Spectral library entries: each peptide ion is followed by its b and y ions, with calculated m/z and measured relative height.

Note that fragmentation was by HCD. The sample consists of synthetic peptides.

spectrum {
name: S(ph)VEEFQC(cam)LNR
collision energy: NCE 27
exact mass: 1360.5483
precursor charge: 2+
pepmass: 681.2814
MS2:
175.119|13%(y1) 267.074|12%(b2)
289.162|29%(y2) 345.671|2%(y5^2)
396.117|15%(b3) 402.246|18%(y3)
419.205|7%(y6^2) 483.727|1%(y7^2)
525.159|7%(b4) 548.248|11%(y8^2)
562.277|62%(y4) 690.335|66%(y5)
837.404|88%(y6) 966.446|100%(y7)
1095.489|56%(y8) 1194.557|2%(y9)
}

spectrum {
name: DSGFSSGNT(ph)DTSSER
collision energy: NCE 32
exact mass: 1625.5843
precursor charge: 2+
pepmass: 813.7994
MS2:
175.119|45%(y1) 203.066|29%(b2)
260.088|52%(b3) 304.162|20%(y2)
391.194|25%(y3) 407.156|35%(b4)
478.226|51%(y4) 494.188|25%(b5)
579.273|85%(y5) 694.300|52%(y6)
1046.379|66%(y9) 1133.411|76%(y10)
1220.443|100%(y11)
}

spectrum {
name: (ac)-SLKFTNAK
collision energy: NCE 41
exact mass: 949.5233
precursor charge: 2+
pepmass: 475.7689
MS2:
147.113|64%(y1) 218.150|60%(y2)
243.134|1%(b2) 332.193|46%(y3)
354.706|9%(y6^2) 411.248|3%(y7^2)
433.241|66%(y4) 518.297|17%(b4)
580.309|100%(y5) 619.345|7%(b5)
708.404|35%(y6) 733.388|3%(b6)
821.488|3%(y7)
}

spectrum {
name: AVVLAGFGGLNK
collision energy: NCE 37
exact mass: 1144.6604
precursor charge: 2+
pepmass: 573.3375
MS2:
147.113|5%(y1) 171.113|100%(b2)
261.156|35%(y2) 270.181|57%(b3)
374.240|9%(y3) 383.265|7%(b4)
431.261|14%(y4) 488.283|28%(y5)
635.351|13%(y6) 692.373|51%(y7)
763.410|61%(y8) 876.494|29%(y9)
975.562|12%(y10)
}

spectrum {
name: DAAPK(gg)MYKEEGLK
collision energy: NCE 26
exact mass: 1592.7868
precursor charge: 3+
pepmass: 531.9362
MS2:
187.071|31%(b2) 258.108|9%(b3)
317.218|1%(y3) 620.324|3%(y9^2)
668.850|100%(y10^2) 704.369|52%(y11^2)
739.887|2%(y12^2)
}

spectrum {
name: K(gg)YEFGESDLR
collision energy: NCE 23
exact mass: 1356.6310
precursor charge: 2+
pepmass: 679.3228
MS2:
175.119|6%(y1) 288.203|75%(y2)
403.230|3%(y3) 406.208|51%(b2)
490.262|18%(y4) 535.251|53%(b3)
619.305|6%(y5) 676.326|54%(y6)
682.320|33%(b4) 739.341|6%(b5)
823.394|70%(y7) 868.384|12%(b6)
952.437|100%(y8) 955.416|3%(b7)
1070.443|53%(b8) 1115.500|19%(y9)
1183.527|5%(b9)
}

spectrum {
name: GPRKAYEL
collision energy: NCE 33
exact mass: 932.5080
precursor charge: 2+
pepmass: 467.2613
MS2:
132.102|54%(y1) 155.081|3%(b2)
255.661|9%(b5^2) 261.145|9%(y2)
311.183|42%(b3) 312.174|1%(y5^2)
337.193|57%(b6^2) 401.714|100%(b7^2)
424.208|2%(y3) 438.751|2%(y7^2)
439.278|29%(b4) 510.315|80%(b5)
623.340|2%(y5) 673.378|91%(b6)
779.441|4%(y6) 802.421|61%(b7)
}

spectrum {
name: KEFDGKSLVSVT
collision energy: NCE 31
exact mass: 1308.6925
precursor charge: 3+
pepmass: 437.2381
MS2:
120.066|100%(y1) 219.134|4%(y2)
258.145|4%(b2) 396.698|4%(b7^2)
405.213|7%(b3) 453.240|6%(b8^2)
502.774|2%(b9^2) 520.240|13%(b4)
546.290|2%(b10^2) 577.262|6%(b5)
705.357|12%(b6) 792.389|8%(b7)
905.473|5%(b8) 1004.541|3%(b9)
1091.573|3%(b10)
}

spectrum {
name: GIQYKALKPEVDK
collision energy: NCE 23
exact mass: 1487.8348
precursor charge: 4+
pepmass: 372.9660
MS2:
147.113|10%(y1) 171.113|13%(b2)
294.155|26%(y5^2) 343.210|3%(y9^3)
361.208|3%(y3) 397.564|21%(y10^3)
414.745|3%(y7^2) 440.250|100%(y11^3)
450.263|18%(y8^2) 514.311|8%(y9^2)
587.304|38%(y5) 595.843|5%(y10^2)
715.398|3%(y6)
}